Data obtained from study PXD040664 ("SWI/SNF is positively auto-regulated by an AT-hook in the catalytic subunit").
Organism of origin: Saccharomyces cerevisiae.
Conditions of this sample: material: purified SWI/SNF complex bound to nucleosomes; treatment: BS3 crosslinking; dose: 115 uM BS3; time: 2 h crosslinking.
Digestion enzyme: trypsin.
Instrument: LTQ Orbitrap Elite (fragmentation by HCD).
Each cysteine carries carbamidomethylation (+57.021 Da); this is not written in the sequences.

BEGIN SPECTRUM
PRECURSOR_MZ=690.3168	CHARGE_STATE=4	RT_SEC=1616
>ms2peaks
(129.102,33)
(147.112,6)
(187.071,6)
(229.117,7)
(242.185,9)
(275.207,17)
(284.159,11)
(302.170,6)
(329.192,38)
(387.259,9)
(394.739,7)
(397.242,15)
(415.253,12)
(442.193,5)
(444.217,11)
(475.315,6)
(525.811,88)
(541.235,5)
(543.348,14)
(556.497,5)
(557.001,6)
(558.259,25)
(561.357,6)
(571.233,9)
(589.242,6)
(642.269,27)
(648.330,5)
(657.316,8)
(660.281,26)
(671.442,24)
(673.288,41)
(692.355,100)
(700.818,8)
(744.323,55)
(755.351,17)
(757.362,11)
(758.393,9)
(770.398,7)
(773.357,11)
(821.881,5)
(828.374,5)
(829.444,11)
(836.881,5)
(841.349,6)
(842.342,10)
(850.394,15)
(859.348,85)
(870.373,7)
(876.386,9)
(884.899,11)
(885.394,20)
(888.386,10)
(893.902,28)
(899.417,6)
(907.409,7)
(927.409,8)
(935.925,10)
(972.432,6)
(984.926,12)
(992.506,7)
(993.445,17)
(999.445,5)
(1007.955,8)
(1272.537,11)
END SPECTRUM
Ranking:
#1 EDKSEAIDGNGEIKGENIDADNDGPR | 0.99
Monoisotopic mass: 2757.2325 Da | Backbone bonds with an ion: 18 of 25 | Protein match: Transcription regulatory protein SNF2 (SNF2, P22082) | Order not fixed by the main ion series: E1-E5, G15-E16, G24-R26
What each peak is:
ion	m/z
y3	329.192
y4	444.217
y5	558.259
y6	673.288
y7	744.323
y8	859.348
y9	972.432
y12	1272.537
y13++	700.818
y14++	757.362
y15++	821.881
y16++	850.394
y17++	907.409
y18++	935.925
y19++	993.445
b5	589.242
b6	660.281
b7	773.357
b8	888.386
b16++	836.881
b17++	893.902
b19++	1007.955
y5-NH3	541.235
y19-NH3++	984.926
b4-H2O	442.193
b5-H2O	571.233
b6-H2O	642.269
b7-H2O	755.351
b8-H2O	870.373
b16-NH3++	828.374
b17-H2O++	884.899
b17-NH3++	885.394
b19-NH3++	999.445
int GE	187.071
int ID	229.117
int IK	242.185